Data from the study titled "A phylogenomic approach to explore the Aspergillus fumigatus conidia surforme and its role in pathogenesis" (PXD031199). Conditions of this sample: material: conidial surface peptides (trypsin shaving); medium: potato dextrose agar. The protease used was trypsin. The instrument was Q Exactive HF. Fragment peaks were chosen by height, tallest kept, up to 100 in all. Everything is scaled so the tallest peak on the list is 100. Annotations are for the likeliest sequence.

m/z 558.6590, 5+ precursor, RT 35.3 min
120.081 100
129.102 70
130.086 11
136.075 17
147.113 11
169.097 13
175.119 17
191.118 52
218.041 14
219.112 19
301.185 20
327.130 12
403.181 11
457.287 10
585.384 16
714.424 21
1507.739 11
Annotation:
147.113,y1
301.185,y3
457.287,y4
585.384,y5
714.424,y6
219.112,b2
129.102,y1-H2O
130.086,y1-NH3
191.118,a2
327.130,internal PND
120.081,Imm-F
136.075,Imm-Y
Call: AFAEEHEYDTEPNDQGEIEKRPGK [good]
Modified residues: none | Calculated mass: 2788.2576 Da | Intensity explained: 85% | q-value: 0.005 | Observed mass: 2788.259 Da | Residues the ladder does not order: A1-F2, A3-I18, P22-G23